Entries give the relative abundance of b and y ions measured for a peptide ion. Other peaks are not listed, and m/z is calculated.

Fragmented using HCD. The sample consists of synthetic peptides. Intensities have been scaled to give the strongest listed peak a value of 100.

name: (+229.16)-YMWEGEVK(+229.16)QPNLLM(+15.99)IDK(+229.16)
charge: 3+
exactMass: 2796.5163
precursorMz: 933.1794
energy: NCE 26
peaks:
m/z=376.28, int=69, annotation=y1
m/z=393.23, int=20, annotation=b1
m/z=491.30, int=15, annotation=y2
m/z=524.27, int=15, annotation=b2
m/z=594.85, int=21, annotation=y8²⁺
m/z=710.35, int=8, annotation=b3
m/z=741.40, int=34, annotation=b8²⁺
m/z=751.42, int=13, annotation=y4
m/z=805.43, int=100, annotation=b9²⁺
m/z=839.40, int=20, annotation=b4
m/z=864.51, int=15, annotation=y5
m/z=887.04, int=10, annotation=y11²⁺
m/z=910.97, int=31, annotation=b11²⁺
m/z=967.52, int=23, annotation=b12²⁺
m/z=980.07, int=23, annotation=y13²⁺
m/z=1024.06, int=23, annotation=b13²⁺
m/z=1044.59, int=10, annotation=y14²⁺
m/z=1137.63, int=15, annotation=y15²⁺
m/z=1188.69, int=25, annotation=y8
m/z=1203.15, int=10, annotation=y16²⁺
m/z=1211.63, int=32, annotation=b16²⁺
END

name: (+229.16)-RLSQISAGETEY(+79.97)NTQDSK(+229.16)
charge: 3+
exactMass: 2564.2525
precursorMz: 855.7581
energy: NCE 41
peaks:
m/z=357.73, int=21, annotation=b4²⁺
m/z=376.28, int=59, annotation=y1
m/z=386.27, int=15, annotation=b1
m/z=414.27, int=8, annotation=b5²⁺
m/z=457.78, int=30, annotation=b6²⁺
m/z=463.31, int=100, annotation=y2
m/z=493.30, int=10, annotation=b7²⁺
m/z=499.36, int=6, annotation=b2
m/z=521.81, int=20, annotation=b8²⁺
m/z=578.33, int=62, annotation=y3
m/z=586.34, int=24, annotation=b9²⁺
m/z=636.86, int=17, annotation=b10²⁺
m/z=701.38, int=22, annotation=b11²⁺
m/z=706.39, int=27, annotation=y4
m/z=714.45, int=19, annotation=b4
m/z=807.44, int=26, annotation=y5
m/z=827.53, int=9, annotation=b5
m/z=914.56, int=11, annotation=b6
m/z=921.48, int=12, annotation=y6
m/z=985.60, int=7, annotation=b7
m/z=1171.66, int=10, annotation=b9
END

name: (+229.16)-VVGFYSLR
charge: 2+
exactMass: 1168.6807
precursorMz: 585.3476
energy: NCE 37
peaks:
m/z=175.12, int=96, annotation=y1
m/z=288.20, int=9, annotation=y2
m/z=329.24, int=71, annotation=b1
m/z=375.24, int=9, annotation=y3
m/z=428.31, int=27, annotation=b2
m/z=485.33, int=46, annotation=b3
m/z=538.30, int=8, annotation=y4
m/z=632.40, int=100, annotation=b4
m/z=685.37, int=7, annotation=y5
m/z=742.39, int=41, annotation=y6
m/z=795.46, int=53, annotation=b5
m/z=841.46, int=79, annotation=y7
m/z=882.49, int=61, annotation=b6
m/z=995.58, int=22, annotation=b7
END

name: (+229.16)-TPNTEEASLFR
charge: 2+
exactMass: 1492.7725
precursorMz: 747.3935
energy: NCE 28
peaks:
m/z=175.12, int=30, annotation=y1
m/z=322.19, int=5, annotation=y2
m/z=331.22, int=100, annotation=b1
m/z=435.27, int=2, annotation=y3
m/z=542.31, int=4, annotation=b3
m/z=582.29, int=4, annotation=y10²⁺
m/z=593.34, int=17, annotation=y5
m/z=643.36, int=3, annotation=b4
m/z=722.38, int=10, annotation=y6
m/z=772.40, int=9, annotation=b5
m/z=851.43, int=2, annotation=y7
m/z=901.45, int=8, annotation=b6
m/z=952.47, int=3, annotation=y8
m/z=972.48, int=4, annotation=b7
m/z=1059.52, int=5, annotation=b8
m/z=1066.52, int=2, annotation=y9
m/z=1163.57, int=37, annotation=y10
m/z=1172.60, int=4, annotation=b9
m/z=1319.67, int=3, annotation=b10
END

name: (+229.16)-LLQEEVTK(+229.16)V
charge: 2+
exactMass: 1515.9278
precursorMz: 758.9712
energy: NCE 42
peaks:
m/z=343.25, int=100, annotation=b1
m/z=456.34, int=49, annotation=b2
m/z=475.34, int=21, annotation=y2
m/z=576.39, int=41, annotation=y3
m/z=584.40, int=37, annotation=b3
m/z=675.46, int=18, annotation=y4
m/z=713.44, int=27, annotation=b4
m/z=804.50, int=13, annotation=y5
m/z=842.48, int=45, annotation=b5
m/z=933.55, int=13, annotation=y6
m/z=941.55, int=17, annotation=b6
m/z=1042.60, int=9, annotation=b7
m/z=1061.60, int=8, annotation=y7
m/z=1174.69, int=13, annotation=y8
END

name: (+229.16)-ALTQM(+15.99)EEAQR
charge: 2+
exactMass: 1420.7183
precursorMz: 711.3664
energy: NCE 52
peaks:
m/z=175.12, int=74, annotation=y1
m/z=301.21, int=100, annotation=b1
m/z=303.18, int=5, annotation=y2
m/z=374.21, int=25, annotation=y3
m/z=414.29, int=46, annotation=b2
m/z=503.26, int=14, annotation=y4
m/z=515.34, int=29, annotation=b3
m/z=632.30, int=4, annotation=y5
m/z=643.40, int=19, annotation=b4
END

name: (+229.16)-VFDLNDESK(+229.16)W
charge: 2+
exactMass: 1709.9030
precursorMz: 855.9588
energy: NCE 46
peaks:
m/z=329.24, int=54, annotation=b1
m/z=476.31, int=20, annotation=b2
m/z=562.36, int=11, annotation=y2
m/z=591.33, int=100, annotation=b3
m/z=649.39, int=12, annotation=y3
m/z=704.42, int=9, annotation=b4
m/z=778.43, int=9, annotation=y4
m/z=818.46, int=7, annotation=b5
m/z=893.46, int=3, annotation=y5
m/z=933.49, int=17, annotation=b6
m/z=1007.50, int=2, annotation=y6
m/z=1062.53, int=4, annotation=b7
m/z=1120.58, int=2, annotation=y7
m/z=1149.56, int=1, annotation=b8
m/z=1382.68, int=1, annotation=y9
END

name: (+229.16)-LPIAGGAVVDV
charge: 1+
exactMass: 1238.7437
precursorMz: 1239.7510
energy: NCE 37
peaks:
m/z=233.11, int=2, annotation=y2
m/z=332.18, int=1, annotation=y3
m/z=343.25, int=100, annotation=b1
m/z=440.31, int=24, annotation=b2
m/z=553.39, int=28, annotation=b3
m/z=624.43, int=18, annotation=b4
m/z=681.45, int=8, annotation=b5
m/z=738.47, int=19, annotation=b6
m/z=809.51, int=28, annotation=b7
m/z=897.50, int=2, annotation=y10
m/z=908.58, int=11, annotation=b8
m/z=1007.65, int=3, annotation=b9
m/z=1122.67, int=4, annotation=b10
END

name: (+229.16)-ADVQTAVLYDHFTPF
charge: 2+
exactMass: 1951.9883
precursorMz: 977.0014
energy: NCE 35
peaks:
m/z=166.09, int=4, annotation=y1
m/z=263.14, int=28, annotation=y2
m/z=301.21, int=6, annotation=b1
m/z=364.19, int=7, annotation=y3
m/z=416.23, int=35, annotation=b2
m/z=515.30, int=16, annotation=b3
m/z=643.36, int=26, annotation=b4
m/z=721.88, int=53, annotation=b11²⁺
m/z=744.41, int=28, annotation=b5
m/z=795.41, int=10, annotation=b12²⁺
m/z=815.45, int=81, annotation=b6
m/z=845.94, int=10, annotation=b13²⁺
m/z=914.51, int=100, annotation=b7
m/z=1027.60, int=51, annotation=b8
m/z=1190.66, int=15, annotation=b9
m/z=1305.69, int=75, annotation=b10
END

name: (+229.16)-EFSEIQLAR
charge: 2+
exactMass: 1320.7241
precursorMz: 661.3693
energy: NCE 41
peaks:
m/z=175.12, int=51, annotation=y1
m/z=246.16, int=8, annotation=y2
m/z=359.21, int=24, annotation=b1
m/z=487.30, int=7, annotation=y4
m/z=506.28, int=14, annotation=b2
m/z=593.31, int=15, annotation=b3
m/z=600.38, int=20, annotation=y5
m/z=722.36, int=100, annotation=b4
m/z=729.43, int=5, annotation=y6
m/z=816.46, int=12, annotation=y7
m/z=835.44, int=42, annotation=b5
m/z=963.50, int=59, annotation=b6
m/z=1076.58, int=5, annotation=b7
END

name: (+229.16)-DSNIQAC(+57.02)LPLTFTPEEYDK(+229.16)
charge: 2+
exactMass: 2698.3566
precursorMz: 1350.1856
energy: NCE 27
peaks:
m/z=345.20, int=17, annotation=b1
m/z=376.28, int=73, annotation=y1
m/z=432.23, int=3, annotation=b2
m/z=491.30, int=12, annotation=y2
m/z=546.27, int=10, annotation=b3
m/z=654.37, int=18, annotation=y3
m/z=659.36, int=29, annotation=b4
m/z=783.41, int=13, annotation=y4
m/z=787.41, int=34, annotation=b5
m/z=858.45, int=33, annotation=b6
m/z=1009.50, int=69, annotation=y6
m/z=1018.48, int=40, annotation=b7
m/z=1110.55, int=30, annotation=y7
m/z=1131.57, int=100, annotation=b8
m/z=1257.62, int=13, annotation=y8
m/z=1358.67, int=22, annotation=y9
m/z=1442.75, int=8, annotation=b11
m/z=1568.80, int=44, annotation=y11
m/z=1589.82, int=6, annotation=b12
m/z=1690.87, int=7, annotation=b13
m/z=1841.92, int=6, annotation=y13
m/z=1912.96, int=4, annotation=y14
END

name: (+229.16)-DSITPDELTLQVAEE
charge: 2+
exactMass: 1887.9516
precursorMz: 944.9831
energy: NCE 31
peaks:
m/z=148.06, int=5, annotation=y1
m/z=277.10, int=8, annotation=y2
m/z=345.20, int=5, annotation=b1
m/z=348.14, int=7, annotation=y3
m/z=432.23, int=5, annotation=b2
m/z=447.21, int=8, annotation=y4
m/z=545.31, int=22, annotation=b3
m/z=575.27, int=5, annotation=y5
m/z=646.36, int=100, annotation=b4
m/z=688.35, int=1, annotation=y6
m/z=858.44, int=21, annotation=b6
m/z=987.48, int=43, annotation=b7
m/z=1100.57, int=31, annotation=b8
m/z=1201.61, int=21, annotation=b9
m/z=1314.70, int=14, annotation=b10
m/z=1442.76, int=8, annotation=b11
m/z=1541.83, int=2, annotation=b12
END